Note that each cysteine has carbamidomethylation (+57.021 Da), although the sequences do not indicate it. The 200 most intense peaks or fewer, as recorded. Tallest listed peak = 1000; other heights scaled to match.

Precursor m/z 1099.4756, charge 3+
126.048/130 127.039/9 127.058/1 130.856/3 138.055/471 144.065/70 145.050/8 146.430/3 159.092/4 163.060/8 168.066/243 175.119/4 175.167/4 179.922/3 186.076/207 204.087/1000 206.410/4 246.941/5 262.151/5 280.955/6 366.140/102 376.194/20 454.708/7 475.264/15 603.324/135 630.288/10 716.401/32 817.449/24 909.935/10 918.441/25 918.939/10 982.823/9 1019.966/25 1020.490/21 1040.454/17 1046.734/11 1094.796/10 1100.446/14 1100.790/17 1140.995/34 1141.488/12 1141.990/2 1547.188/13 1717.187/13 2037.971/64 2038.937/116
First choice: WTNDLGSN[+1460.5288]MTIGAVNSR
Certainty: 0.90
Modified residues: an N-glycan of composition HexNAc4Hex4 on N8
Intensity explained: 85%
Bond coverage: 6 of 16
Source protein: Avidin (AVD, P02701)
Neutral mass: 3295.405 Da
Peak assignments: y3 = 376.194; y4 = 475.264; y6 = 603.324; y7 = 716.401; y8 = 817.449; b5 = 630.288; oxonium HexNAc fragment = 138.055; oxonium HexNAc fragment = 144.065; oxonium HexNAc-2H2O = 168.066; oxonium HexNAc-H2O = 186.076; oxonium HexNAc = 204.087; oxonium HexHexNAc = 366.140; Y0 2+ = 918.441; Y1 2+ = 1019.966; Y1 = 2038.937; Y0 2+ isotope = 918.939

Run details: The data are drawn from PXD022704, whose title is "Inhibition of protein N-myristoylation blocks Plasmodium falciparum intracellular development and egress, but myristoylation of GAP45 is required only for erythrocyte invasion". Sample source (organism): Plasmodium falciparum 3D7. Recorded for this sample: strain: 3D7; material: schizont-stage parasites (saponin-lysed infected erythrocytes); treatment: vehicle (DMSO); time: 11 hours labelling, 34 to 45 hours post-invasion; medium: RPMI 1640 with Albumax II; extract: YnMyr-labelled proteins, neutravidin enriched. Proteolysis was carried out with trypsin. Analysis was carried out on Q Exactive.